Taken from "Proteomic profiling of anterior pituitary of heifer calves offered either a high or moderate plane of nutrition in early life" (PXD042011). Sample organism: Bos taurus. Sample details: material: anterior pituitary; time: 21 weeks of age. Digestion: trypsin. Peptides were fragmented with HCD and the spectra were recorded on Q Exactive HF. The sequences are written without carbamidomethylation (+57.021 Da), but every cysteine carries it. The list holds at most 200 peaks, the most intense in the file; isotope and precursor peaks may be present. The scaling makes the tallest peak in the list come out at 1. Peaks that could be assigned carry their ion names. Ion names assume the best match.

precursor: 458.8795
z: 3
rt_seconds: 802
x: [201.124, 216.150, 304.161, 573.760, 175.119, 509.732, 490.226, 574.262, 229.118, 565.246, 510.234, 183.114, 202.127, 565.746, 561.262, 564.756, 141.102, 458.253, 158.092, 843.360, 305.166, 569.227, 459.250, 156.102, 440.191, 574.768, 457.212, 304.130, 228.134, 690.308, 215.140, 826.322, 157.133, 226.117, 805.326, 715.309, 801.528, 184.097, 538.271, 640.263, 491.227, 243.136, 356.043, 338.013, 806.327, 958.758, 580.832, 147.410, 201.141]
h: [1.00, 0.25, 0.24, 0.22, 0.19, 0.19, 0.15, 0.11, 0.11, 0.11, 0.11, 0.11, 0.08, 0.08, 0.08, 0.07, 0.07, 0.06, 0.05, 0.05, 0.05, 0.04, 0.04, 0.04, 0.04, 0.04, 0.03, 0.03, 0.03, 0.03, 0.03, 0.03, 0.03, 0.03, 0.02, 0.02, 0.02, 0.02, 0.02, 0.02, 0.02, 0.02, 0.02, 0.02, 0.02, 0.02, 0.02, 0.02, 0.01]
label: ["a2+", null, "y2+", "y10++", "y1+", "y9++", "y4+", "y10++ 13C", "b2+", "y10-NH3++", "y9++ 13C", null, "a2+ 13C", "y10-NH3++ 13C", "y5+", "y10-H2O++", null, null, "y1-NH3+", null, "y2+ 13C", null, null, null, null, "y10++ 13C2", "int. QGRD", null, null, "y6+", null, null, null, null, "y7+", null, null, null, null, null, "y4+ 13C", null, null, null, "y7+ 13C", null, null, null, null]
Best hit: DLQGRDEAGEER
ID confidence: 99%
Precursor mass error: -0.3 ppm
Matched intensity: 73%
Bond coverage: 8 of 11
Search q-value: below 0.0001
From protein: Myosin heavy chain 14 (MYH14, A0AAA9S4Q7)
Residues: 1691-1702
Measured neutral mass: 1373.617 Da
Stretches of unproven order: D1-L2, G4-R5, G9-E10